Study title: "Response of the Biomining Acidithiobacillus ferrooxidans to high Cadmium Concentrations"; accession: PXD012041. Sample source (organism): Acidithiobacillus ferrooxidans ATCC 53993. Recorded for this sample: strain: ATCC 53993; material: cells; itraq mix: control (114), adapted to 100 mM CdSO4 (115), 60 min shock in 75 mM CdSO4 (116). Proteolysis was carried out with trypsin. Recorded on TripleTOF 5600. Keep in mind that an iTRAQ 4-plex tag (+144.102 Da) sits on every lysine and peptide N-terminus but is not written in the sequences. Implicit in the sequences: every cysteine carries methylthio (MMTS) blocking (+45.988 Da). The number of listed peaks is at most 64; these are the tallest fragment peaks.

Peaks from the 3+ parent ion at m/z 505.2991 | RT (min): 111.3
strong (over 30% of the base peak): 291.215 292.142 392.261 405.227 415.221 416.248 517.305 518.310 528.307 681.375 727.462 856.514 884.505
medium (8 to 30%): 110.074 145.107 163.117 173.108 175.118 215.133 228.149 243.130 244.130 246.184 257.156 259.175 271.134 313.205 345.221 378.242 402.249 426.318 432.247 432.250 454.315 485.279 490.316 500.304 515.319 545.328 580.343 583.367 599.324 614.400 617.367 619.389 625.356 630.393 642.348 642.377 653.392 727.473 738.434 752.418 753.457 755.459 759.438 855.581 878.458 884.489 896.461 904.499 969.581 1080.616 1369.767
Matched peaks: 145.107 (tag ion), 175.118 (y1), 257.156 (y2-NH3), 345.221 (y3), 378.242 (b5++), 415.221 (b2-NH3), 432.250 (b2), 485.279 (y9++), 517.305 (y5), 528.307 (b3-NH3), 545.328 (b3), 625.356 (b4-NH3), 630.393 (y6), 642.377 (b4), 727.473 (a5), 738.434 (b5-NH3), 755.459 (b5), 759.438 (y7), 856.514 (a6), 884.505 (b6), 969.581 (y9), 1080.616 (b8-H2O)
Candidates:
* MRLPLEITAAVR, very high
Mods: only the fixed ones
Monoisotopic mass: 1512.8932 Da
Precursor error: -11.7 ppm
Share of listed intensity explained: 36%
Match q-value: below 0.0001
Neutral mass: 1512.875 Da
Residues whose order the peaks leave open: M1-R2, T8-A9, A10-V11